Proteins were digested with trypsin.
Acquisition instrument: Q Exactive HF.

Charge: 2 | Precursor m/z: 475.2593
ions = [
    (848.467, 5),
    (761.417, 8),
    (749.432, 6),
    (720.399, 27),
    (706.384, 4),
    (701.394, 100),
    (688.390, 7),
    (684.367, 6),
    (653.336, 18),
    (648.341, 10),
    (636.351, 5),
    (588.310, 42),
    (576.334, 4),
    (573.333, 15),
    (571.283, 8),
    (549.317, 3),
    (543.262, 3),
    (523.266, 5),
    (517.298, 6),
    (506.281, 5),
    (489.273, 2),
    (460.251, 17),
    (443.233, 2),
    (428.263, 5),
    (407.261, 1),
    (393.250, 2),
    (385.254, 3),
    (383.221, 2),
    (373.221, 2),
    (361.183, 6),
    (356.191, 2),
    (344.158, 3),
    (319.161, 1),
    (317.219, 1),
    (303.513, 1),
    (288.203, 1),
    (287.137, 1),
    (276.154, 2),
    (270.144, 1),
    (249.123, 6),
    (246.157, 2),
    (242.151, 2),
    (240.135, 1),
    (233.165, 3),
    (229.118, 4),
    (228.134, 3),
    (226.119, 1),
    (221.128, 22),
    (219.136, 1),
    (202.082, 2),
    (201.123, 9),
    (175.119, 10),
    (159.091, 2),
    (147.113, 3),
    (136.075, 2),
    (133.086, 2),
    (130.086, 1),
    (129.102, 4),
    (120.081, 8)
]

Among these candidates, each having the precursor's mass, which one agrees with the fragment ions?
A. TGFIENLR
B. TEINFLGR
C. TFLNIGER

Final answer: C, TFLNIGER.

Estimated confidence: 0.99
Marked peaks: 120.081 (imm. F) | 175.119 (y1) | 221.128 (a2) | 228.134 (int LN) | 249.123 (b2) | 287.137 (y2-NH3) | 344.158 (y3-NH3) | 361.183 (y3) | 571.283 (y5-NH3) | 588.310 (y5) | 684.367 (y6-NH3) | 701.394 (y6) | 848.467 (y7)